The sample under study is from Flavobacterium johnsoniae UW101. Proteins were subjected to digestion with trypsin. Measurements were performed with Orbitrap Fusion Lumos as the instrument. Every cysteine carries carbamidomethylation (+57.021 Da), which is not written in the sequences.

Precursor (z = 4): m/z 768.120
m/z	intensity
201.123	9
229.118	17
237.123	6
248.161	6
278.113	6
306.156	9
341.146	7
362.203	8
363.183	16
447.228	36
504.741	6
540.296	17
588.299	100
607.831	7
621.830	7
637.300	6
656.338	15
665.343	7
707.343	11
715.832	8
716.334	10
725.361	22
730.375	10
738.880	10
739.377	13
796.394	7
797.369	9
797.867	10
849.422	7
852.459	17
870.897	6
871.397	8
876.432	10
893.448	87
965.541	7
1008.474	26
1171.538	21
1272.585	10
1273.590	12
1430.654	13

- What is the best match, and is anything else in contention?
  1. IDGSKLTHLNYSFYGTTYDPAHPENTK, 0.99

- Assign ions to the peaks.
  248.161 y2, 362.203 y3, 588.299 y5, 725.361 y6, 363.183 y6 2+, 796.394 y7, 893.448 y8, 447.228 y8 2+, 1008.474 y9, 504.741 y9 2+, 1171.538 y10, 1272.585 y11, 1430.654 y13, 715.832 y13 2+, 797.369 y14 2+, 870.897 y15 2+, 229.118 b2, 852.459 b8, 965.541 b9, 540.296 b10 2+, 621.830 b11 2+, 665.343 b12 2+, 738.880 b13 2+, 237.123 y4-H2O 2+, 707.343 y6-H2O, 656.338 b12-H2O 2+, 201.123 a2, 278.113 internal NY, 306.156 internal PAH, 341.146 internal PEN, 716.334 y13 2+ isotope, 739.377 b13 2+ isotope, 797.867 y14 2+ isotope, 871.397 y15 2+ isotope, 1273.590 y11 isotope

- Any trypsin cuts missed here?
  No cut occurred after K5, so the count is 1.

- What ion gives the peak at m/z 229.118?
  The identity of the m/z 229.118 peak is b2: the first 2 residues (ID), charge 1+.

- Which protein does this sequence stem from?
  Chitinase ChiA (chiA, A5FB63), residues 46 to 72.